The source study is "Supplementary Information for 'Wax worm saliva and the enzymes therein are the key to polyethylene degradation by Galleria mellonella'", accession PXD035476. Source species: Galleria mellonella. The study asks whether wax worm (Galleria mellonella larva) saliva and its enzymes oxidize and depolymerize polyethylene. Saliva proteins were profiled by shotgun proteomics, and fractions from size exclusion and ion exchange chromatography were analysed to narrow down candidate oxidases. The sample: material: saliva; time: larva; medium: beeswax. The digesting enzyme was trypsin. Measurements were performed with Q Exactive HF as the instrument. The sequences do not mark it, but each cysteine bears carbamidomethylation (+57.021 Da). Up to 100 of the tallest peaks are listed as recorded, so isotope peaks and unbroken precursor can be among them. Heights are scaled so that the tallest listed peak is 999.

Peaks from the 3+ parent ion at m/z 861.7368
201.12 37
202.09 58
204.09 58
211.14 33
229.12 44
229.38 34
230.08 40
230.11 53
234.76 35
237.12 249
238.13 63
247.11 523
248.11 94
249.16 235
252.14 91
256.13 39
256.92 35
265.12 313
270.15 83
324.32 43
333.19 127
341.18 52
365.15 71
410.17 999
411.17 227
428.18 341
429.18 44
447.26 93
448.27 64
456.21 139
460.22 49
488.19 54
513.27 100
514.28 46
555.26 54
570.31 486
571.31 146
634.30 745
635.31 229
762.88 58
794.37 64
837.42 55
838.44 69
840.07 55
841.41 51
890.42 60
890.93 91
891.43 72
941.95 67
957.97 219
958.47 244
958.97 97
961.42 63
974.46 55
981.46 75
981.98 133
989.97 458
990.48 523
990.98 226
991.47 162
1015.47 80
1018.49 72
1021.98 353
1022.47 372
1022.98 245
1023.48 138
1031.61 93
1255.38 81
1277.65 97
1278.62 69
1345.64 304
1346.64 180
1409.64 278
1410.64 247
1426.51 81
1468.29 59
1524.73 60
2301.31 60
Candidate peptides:
1. YTYIPTAADM(+15.99)YSTALRDPGM(+15.99)WK 85%
Mods: oxidation on M10 and oxidation on M20
Calculated mass: 2582.1821 Da
Precursor error: +2.5 ppm
Intensity explained: 57%
Cleavages seen: 7 of 21
Protein's organism: Galleria mellonella
Order not shown by the fragments: Y1-T2, P5-D9, M10-Y11, S12-D17, P18-M20, W21-K22
Interpreted peaks:
y(2) 333.19
y(5) 634.30
y(11) 1277.65
y(13)++ 794.37
y(18)++ 1021.98
b(2) 265.12
b(3) 428.18
y(5)-CH4SO 570.31
y(18)-CH4SO++ 989.97
b(2)-H2O 247.11
b(3)-H2O 410.17
b(18)-NH3++ 1015.47
a(2) 237.12
internal-IP 211.14
internal-PTA-H2O 252.14
internal-PTA 270.15
internal-PTAA 341.18
internal-PTAAD 456.21
a(2) isotope 238.13
b(2)-H2O isotope 248.11
b(3)-H2O isotope 411.17
b(3) isotope 429.18
y(5)-CH4SO isotope 571.31
y(5) isotope 635.31
y(18)-CH4SO++ isotope 990.48
y(18)-CH4SO++ 2nd isotope 990.98